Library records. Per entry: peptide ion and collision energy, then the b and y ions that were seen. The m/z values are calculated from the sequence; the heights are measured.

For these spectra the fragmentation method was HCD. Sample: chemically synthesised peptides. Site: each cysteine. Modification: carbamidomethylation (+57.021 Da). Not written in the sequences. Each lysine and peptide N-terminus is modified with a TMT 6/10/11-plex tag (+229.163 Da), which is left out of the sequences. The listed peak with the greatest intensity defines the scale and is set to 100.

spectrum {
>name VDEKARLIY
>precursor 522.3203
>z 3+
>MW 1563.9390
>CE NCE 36
mz	I (%)	Ion
182.081	24	y1
295.165	9	y2
329.239	10	b1
444.266	72	b2
465.787	81	b4++
496.826	19	y6++
501.305	34	b5++
561.348	100	y7++
564.350	5	y4
573.308	16	b3
618.861	38	y8++
635.388	5	y5
1236.715	10	y8
}

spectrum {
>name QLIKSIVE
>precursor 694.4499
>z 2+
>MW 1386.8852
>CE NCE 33
mz	I (%)	Ion
247.129	2	y2
358.229	19	b1
471.331	26	b4++
514.847	25	b5++
515.839	1	y7++
571.389	90	b6++
584.397	11	b3
620.923	100	b7++
804.503	11	y5
917.587	8	y6
1030.671	10	y7
}

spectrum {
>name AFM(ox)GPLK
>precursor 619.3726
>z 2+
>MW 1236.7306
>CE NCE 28
mz	I (%)	Ion
301.207	100	b1
376.276	50	y1
448.276	50	b2
595.311	50	b3
643.434	100	y4
}

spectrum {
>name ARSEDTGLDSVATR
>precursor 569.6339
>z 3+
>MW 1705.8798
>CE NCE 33
mz	I (%)	Ion
175.119	18	y1
229.158	6	b2++
337.195	10	b4++
347.204	4	y3
394.709	100	b5++
445.232	3	b6++
446.272	3	y4
473.743	3	b7++
530.285	8	b8++
533.304	42	y5
587.799	64	b9++
631.315	33	b10++
648.331	26	y6
680.849	21	b11++
716.367	15	b12++
761.415	4	y7
766.891	4	b13++
818.437	8	y8
919.484	35	y9
}

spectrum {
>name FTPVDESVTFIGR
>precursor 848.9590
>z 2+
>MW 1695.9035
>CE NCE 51
mz	I (%)	Ion
175.119	76	y1
232.140	24	y2
345.224	13	y3
377.239	100	b1
478.286	85	b2
492.293	11	y4
575.339	2	b3
593.341	6	y5
674.407	22	b4
692.409	2	y6
779.441	8	y7
789.434	51	b5
908.484	8	y8
918.477	15	b6
1005.509	7	b7
1023.511	2	y9
}

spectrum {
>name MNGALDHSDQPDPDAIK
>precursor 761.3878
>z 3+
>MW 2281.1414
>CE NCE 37
mz	I (%)	Ion
361.211	10	b1
376.276	66	y1
386.742	10	y5++
475.254	8	b2
484.745	31	b7++
489.360	25	y2
492.782	1	y7++
528.261	18	b8++
532.275	12	b3
560.397	63	y3
585.774	62	b9++
603.312	36	b4
649.803	19	b10++
675.424	13	y4
716.396	23	b5
755.843	6	b12++
772.477	100	y5
831.423	100	b6
887.504	7	y6
968.482	6	b7
984.556	21	y7
1055.514	2	b8
1170.541	7	b9
1227.642	1	y9
1298.600	2	b10
1314.674	1	y10
}

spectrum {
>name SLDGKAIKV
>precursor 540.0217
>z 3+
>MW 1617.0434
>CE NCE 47
mz	I (%)	Ion
317.202	68	b1
430.286	23	b2
475.344	51	y2
480.300	18	b5++
508.865	2	y5++
515.818	23	b6++
537.376	32	y6++
545.313	100	b3
572.361	9	b7++
588.428	25	y3
594.889	6	y7++
602.335	9	b4
651.431	4	y8++
659.465	26	y4
959.593	8	b5
1030.630	3	b6
1143.714	2	b7
}

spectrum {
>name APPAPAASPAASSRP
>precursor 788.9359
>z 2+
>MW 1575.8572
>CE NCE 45
mz	I (%)	Ion
116.071	7	y1
272.172	7	y2
301.207	100	b1
343.185	3	y7++
359.204	6	y3
398.260	18	b2
446.236	8	y4
506.265	11	y11++
517.273	8	y5
566.350	20	b4
588.310	10	y6
638.836	7	y14++
685.363	51	y7
734.440	4	b6
772.395	21	y8
805.477	3	b7
843.432	26	y9
892.509	3	b8
914.469	27	y10
1011.522	51	y11
1082.559	24	y12
1179.612	30	y13
1276.664	22	y14
}

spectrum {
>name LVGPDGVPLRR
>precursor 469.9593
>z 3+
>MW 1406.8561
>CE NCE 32
mz	I (%)	Ion
175.119	31	y1
271.182	56	y4++
320.716	2	y5++
331.220	1	y2
343.254	26	b1
349.227	100	y6++
406.741	1	y7++
442.323	32	b2
444.304	4	y3
455.267	3	y8++
483.778	6	y9++
499.344	50	b3
533.312	10	y10++
541.357	57	y4
617.379	8	b10++
697.447	6	y6
711.424	59	b5
768.445	59	b6
812.474	1	y7
867.514	9	b7
909.526	1	y8
966.548	1	y9
}